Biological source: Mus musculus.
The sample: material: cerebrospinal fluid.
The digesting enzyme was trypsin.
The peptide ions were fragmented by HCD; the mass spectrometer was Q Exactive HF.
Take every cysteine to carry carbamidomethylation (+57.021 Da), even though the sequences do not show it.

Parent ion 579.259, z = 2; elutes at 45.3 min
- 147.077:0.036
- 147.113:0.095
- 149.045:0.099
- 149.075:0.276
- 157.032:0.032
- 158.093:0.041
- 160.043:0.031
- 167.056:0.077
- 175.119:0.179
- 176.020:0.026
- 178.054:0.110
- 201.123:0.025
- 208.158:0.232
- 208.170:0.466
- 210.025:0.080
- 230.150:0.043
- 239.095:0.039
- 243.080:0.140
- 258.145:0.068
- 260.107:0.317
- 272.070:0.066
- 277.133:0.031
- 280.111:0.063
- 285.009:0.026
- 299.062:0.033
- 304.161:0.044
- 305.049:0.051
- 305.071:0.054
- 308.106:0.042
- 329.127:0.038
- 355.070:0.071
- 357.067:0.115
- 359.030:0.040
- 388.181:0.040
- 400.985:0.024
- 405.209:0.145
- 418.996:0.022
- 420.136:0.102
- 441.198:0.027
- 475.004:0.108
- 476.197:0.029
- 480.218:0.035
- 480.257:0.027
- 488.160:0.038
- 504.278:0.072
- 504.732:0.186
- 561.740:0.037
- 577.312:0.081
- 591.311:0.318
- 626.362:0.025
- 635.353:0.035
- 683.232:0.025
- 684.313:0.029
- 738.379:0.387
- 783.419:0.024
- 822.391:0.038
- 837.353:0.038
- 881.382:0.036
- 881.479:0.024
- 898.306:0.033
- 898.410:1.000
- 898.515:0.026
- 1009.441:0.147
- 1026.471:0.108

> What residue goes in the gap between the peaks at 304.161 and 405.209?
Taking the difference yields 101.048, in agreement with threonine (T), residue mass 101.048.

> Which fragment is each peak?
- 175.119: y1 +R
- 304.161: y2 +E
- 405.209: y3 +T
- 504.278: y4 +V
- 591.311: y5 +S
- 738.379: y6 +F
- 898.410: y7 +C
- 1026.471: y8 +Q
- 260.107: b2 +MQ
- 420.136: b3 +C
- 158.093: y1-NH3
- 388.181: y3-NH3
- 881.382: y7-NH3
- 441.198: y7-NH3++
- 1009.441: y8-NH3
- 504.732: y8-H2O++
- 243.080: b2-NH3
- 201.123: internal VT
- 280.111: internal CF-CO
- 308.106: internal CF

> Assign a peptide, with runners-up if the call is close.
MQCFSVTER
Est. probability: 0.99
Other candidates: none close

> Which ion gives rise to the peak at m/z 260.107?
The ion observed at m/z 260.107 is b2. It represents the first 2 residues (MQ), charge 1+.

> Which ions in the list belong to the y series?
y1, y2, y3, y4, y5, y6, y7 and y8.

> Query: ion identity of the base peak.
You are looking at y7 at m/z 898.410, which corresponds to the last 7 residues (CFSVTER), charge 1+.

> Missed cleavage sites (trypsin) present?
Missed sites: 0.